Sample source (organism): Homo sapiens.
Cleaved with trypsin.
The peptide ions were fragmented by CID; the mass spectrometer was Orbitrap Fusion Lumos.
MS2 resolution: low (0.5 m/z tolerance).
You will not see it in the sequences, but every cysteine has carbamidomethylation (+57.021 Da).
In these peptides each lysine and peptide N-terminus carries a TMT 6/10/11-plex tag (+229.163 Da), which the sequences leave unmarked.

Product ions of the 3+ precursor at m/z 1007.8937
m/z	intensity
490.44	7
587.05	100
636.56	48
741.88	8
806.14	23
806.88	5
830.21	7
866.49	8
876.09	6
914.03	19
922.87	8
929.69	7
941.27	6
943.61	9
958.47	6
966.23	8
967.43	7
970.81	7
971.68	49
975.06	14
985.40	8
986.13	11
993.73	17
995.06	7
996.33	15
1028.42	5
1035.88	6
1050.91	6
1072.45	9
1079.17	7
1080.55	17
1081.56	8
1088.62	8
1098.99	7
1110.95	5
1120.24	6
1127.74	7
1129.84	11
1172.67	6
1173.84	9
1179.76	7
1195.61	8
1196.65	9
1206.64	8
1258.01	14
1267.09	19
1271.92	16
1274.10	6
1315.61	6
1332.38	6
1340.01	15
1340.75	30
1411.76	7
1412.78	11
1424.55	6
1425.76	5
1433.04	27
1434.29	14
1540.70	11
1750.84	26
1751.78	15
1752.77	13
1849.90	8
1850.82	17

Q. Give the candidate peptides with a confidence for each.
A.
* IFPIKDVPLETDDLTTWLYQR	secure

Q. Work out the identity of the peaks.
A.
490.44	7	b2
587.05	100	b6^2
636.56	48	b7^2
741.88	8	b9^2
806.14	23	b10^2
806.88	5	n/a
830.21	7	n/a
866.49	8	y6
876.09	6	y14^2
914.03	19	b12^2
922.87	8	n/a
929.69	7	n/a
941.27	6	n/a
943.61	9	n/a
958.47	6	n/a
966.23	8	n/a
967.43	7	n/a
970.81	7	n/a
971.68	49	b13^2
975.06	14	n/a
985.40	8	n/a
986.13	11	n/a
993.73	17	n/a
995.06	7	n/a
996.33	15	n/a
1028.42	5	n/a
1035.88	6	n/a
1050.91	6	n/a
1072.45	9	n/a
1079.17	7	n/a
1080.55	17	y8
1081.56	8	y8 M+1
1088.62	8	n/a
1098.99	7	n/a
1110.95	5	n/a
1120.24	6	b16-H2O^2
1127.74	7	n/a
1129.84	11	n/a
1172.67	6	b6
1173.84	9	n/a
1179.76	7	n/a
1195.61	8	y9
1196.65	9	n/a
1206.64	8	n/a
1258.01	14	n/a
1267.09	19	y19^2
1271.92	16	b7
1274.10	6	n/a
1315.61	6	n/a
1332.38	6	n/a
1340.01	15	y20^2
1340.75	30	n/a
1411.76	7	y11
1412.78	11	n/a
1424.55	6	b20^2
1425.76	5	n/a
1433.04	27	n/a
1434.29	14	n/a
1540.70	11	y12
1750.84	26	y14
1751.78	15	y14 M+1
1752.77	13	n/a
1849.90	8	y15
1850.82	17	n/a

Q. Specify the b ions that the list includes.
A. b2, b6, b7, b9, b10, b12, b13 and b20.